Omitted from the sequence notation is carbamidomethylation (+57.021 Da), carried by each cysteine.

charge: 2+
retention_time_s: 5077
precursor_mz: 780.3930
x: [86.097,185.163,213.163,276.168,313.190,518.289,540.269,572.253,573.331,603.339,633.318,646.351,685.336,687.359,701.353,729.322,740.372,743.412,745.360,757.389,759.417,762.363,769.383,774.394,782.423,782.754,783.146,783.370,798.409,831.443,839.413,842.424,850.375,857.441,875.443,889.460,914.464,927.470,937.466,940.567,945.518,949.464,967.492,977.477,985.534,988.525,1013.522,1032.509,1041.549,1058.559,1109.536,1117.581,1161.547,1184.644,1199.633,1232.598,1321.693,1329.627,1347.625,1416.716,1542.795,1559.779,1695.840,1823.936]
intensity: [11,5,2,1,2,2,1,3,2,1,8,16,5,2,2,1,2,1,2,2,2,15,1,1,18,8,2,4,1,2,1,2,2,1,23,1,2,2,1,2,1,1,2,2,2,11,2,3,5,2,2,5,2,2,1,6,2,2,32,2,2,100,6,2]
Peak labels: 276.168 is y2 +TR, 518.289 is y4 +IE, 633.318 is y5 +D, 762.363 is y6 +E, 875.443 is y7 +L, 988.525 is y8 +L, 1117.581 is y9 +E, 1232.598 is y10 +D, 1347.625 is y11 +D, 213.163 is b2 +VI, 572.253 is b5 +DDE, 685.336 is b6 +L, 798.409 is b7 +L, 927.470 is b8 +E, 857.441 is y7-H2O, 1329.627 is y11-H2O, 185.163 is a2, 1559.779 is parent, 86.097 is Imm-L/I
Peptide candidates:
1. VIDDELLEDIETR (confidence 70%)
2. VIDDELLEDLETR (confidence 30%)
Leucine and isoleucine cannot be told apart here.

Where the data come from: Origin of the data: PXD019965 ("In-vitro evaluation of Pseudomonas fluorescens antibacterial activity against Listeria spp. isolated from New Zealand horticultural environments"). This sample is of Pseudomonas fluorescens origin. The digesting enzyme was trypsin. Mass spectrometer used: TripleTOF 6600.